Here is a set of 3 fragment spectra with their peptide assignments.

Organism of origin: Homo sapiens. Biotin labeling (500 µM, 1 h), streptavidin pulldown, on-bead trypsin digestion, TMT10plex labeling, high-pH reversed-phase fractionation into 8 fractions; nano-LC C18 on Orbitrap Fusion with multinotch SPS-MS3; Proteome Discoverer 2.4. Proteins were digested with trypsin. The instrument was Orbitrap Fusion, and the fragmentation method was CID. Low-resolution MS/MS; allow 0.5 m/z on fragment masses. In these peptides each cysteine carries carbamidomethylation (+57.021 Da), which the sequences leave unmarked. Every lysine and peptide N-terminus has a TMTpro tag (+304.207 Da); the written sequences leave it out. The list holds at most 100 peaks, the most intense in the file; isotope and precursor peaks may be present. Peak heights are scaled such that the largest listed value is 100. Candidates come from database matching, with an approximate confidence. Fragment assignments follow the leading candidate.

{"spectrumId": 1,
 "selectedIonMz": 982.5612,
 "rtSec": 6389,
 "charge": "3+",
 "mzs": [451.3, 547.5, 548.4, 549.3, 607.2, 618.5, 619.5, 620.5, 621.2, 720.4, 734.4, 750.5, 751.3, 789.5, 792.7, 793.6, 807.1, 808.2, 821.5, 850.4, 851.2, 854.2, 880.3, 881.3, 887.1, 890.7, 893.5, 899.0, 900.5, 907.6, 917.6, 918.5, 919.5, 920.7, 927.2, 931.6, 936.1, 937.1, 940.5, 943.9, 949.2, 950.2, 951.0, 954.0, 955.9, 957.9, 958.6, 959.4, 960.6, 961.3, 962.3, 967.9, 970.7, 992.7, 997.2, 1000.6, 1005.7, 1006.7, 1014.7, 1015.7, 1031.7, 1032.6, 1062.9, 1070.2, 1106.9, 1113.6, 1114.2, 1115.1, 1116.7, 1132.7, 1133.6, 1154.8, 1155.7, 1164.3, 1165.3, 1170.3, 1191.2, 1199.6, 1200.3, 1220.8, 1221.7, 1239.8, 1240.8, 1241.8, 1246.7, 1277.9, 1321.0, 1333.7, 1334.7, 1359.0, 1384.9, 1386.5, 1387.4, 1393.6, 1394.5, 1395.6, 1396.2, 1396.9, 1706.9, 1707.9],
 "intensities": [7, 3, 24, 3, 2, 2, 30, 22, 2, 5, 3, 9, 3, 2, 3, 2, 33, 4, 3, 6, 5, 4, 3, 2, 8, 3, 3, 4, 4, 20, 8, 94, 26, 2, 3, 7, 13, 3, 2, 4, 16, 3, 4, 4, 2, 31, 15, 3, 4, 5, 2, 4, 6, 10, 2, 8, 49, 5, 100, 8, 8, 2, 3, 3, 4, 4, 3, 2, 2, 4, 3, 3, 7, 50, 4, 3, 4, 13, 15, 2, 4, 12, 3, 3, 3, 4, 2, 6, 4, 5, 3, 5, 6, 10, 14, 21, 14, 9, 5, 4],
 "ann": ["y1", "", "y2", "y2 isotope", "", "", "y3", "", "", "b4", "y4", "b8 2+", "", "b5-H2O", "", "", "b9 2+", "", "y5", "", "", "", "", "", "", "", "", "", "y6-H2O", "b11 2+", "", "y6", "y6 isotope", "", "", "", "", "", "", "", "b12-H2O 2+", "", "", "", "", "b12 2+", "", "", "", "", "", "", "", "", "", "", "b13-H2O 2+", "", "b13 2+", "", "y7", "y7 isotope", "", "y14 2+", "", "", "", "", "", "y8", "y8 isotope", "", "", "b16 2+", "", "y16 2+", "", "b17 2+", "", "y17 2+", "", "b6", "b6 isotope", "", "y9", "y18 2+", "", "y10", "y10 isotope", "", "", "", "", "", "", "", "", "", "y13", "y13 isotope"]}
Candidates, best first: {"SNTISKPYISNTLPSDAPK": 0.99}

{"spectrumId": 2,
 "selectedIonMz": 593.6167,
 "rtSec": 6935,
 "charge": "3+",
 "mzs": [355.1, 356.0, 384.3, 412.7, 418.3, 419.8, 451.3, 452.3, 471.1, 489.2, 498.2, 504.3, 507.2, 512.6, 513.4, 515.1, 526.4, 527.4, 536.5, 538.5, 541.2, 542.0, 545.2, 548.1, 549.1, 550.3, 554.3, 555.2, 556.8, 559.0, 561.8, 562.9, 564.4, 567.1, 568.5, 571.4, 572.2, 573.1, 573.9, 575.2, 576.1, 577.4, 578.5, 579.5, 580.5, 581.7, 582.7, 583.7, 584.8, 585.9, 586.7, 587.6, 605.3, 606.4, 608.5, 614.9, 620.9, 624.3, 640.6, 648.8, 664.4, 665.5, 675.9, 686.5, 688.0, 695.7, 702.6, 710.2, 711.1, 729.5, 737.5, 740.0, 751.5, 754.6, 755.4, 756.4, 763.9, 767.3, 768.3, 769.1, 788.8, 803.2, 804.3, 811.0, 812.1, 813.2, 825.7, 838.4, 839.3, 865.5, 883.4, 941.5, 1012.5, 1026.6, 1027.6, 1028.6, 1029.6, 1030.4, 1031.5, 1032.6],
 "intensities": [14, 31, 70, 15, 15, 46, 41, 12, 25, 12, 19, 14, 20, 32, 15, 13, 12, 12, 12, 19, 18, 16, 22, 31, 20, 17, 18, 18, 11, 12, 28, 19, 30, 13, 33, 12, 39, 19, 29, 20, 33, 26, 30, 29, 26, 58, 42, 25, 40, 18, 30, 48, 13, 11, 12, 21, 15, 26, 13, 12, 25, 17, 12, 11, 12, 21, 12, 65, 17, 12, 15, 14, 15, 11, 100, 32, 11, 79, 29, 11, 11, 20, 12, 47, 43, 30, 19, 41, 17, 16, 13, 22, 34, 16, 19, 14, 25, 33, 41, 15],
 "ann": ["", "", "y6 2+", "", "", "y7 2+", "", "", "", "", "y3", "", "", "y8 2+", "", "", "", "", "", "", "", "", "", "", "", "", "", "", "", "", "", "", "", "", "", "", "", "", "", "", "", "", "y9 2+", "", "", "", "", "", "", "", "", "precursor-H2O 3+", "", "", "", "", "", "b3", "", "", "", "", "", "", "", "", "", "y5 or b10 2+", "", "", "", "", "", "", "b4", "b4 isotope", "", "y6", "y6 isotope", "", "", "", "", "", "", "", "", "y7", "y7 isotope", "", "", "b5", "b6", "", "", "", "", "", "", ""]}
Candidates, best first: {"TMSMWAGPDHWR": 0.98}

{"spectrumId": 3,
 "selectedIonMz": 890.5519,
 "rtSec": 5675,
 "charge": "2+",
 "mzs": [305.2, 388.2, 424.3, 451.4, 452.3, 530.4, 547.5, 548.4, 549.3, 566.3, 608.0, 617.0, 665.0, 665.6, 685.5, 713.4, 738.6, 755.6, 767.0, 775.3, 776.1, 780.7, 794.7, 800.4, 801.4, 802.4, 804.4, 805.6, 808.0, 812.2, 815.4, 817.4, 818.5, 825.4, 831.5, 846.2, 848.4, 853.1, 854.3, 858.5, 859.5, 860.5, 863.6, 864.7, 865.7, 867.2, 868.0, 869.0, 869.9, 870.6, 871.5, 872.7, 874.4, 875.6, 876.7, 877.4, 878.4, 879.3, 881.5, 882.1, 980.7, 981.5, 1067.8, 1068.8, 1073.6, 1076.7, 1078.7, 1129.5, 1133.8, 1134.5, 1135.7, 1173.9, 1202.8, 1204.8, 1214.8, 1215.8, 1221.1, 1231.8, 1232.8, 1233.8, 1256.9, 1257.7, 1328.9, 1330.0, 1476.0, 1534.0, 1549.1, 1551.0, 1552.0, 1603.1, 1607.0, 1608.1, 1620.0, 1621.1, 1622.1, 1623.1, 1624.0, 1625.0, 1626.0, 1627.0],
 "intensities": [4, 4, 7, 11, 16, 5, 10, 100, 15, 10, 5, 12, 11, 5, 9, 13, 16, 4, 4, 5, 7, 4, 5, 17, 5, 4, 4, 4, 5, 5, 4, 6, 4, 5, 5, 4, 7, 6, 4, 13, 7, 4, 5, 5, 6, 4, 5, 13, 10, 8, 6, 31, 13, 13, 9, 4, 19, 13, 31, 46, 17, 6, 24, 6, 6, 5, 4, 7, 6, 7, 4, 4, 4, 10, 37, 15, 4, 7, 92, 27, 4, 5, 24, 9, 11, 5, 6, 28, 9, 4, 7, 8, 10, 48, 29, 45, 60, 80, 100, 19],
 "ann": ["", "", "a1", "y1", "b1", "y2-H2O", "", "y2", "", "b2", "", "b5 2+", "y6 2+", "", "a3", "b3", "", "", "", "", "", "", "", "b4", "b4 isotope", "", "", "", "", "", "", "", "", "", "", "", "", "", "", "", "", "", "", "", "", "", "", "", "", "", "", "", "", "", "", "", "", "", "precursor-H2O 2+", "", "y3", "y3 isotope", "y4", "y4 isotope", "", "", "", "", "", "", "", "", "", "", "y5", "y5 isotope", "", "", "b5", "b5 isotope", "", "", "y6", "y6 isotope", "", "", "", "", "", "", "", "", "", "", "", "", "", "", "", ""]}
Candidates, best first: {"FNFSKPK": 0.99}